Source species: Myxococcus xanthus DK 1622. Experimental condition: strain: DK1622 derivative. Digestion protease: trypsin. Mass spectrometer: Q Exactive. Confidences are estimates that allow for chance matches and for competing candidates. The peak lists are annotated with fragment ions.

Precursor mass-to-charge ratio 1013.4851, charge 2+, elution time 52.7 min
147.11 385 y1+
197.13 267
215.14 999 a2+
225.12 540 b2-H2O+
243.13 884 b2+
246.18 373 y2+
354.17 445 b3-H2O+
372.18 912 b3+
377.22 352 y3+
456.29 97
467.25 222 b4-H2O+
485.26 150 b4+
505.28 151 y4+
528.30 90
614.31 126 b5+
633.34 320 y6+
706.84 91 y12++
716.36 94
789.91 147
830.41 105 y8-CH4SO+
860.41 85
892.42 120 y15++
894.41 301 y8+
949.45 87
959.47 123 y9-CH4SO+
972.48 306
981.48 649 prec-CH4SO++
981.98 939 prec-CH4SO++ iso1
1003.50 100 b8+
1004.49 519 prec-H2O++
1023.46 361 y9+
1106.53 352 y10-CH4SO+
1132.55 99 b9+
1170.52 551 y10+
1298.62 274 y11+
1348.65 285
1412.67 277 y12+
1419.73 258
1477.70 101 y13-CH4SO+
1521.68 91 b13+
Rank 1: EIELENKFENM(ox)GAQMVK
Match confidence: 0.99
PTMs: oxidation on M11
Theoretical neutral mass: 2024.9547 Da
Cleavages seen: 13 of 16
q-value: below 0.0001
Protein: Chaperonin GroEL 2 (groEL2, Q1D2S1)
Location: 58-74
Organism: Myxococcus xanthus
Neutral mass: 2024.956 Da